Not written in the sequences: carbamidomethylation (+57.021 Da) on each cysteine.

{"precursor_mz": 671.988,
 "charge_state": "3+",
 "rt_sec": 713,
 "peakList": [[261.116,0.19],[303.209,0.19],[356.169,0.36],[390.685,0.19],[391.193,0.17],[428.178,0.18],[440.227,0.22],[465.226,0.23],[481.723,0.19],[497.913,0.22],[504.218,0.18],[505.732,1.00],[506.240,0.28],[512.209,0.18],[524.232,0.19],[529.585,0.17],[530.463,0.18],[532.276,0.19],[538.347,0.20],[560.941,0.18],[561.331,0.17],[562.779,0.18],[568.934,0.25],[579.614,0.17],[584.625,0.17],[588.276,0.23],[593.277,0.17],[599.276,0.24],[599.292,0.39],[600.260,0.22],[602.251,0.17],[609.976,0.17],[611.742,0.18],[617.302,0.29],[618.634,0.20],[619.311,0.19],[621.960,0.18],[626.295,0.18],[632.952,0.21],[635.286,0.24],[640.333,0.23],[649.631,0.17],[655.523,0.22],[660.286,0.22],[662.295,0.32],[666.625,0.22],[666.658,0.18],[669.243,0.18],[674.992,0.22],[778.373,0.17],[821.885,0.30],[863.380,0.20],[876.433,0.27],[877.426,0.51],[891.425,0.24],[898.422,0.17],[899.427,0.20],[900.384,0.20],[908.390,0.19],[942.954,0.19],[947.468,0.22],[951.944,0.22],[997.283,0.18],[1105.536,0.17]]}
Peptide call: AFHSSLHETIQKPYNQN, moderate, 70%
Observed mass: 2012.942 Da
Marked peaks:
* 261.116 = y2
* 356.169 = b3
* 390.685 = b7 2+
* 505.732 = b9 2+
* 599.292 = y15 3+
* 617.302 = b11-H2O 2+
* 626.295 = b11 2+
* 877.426 = b15 2+
* 891.425 = y7
* 898.422 = y15 2+
* 1105.536 = b10-H2O

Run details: Sample details: organism: Macaca fascicularis; material: sperm. Enzymatic digestion was performed using trypsin. The mass spectrometer used for acquisition was timsTOF Pro.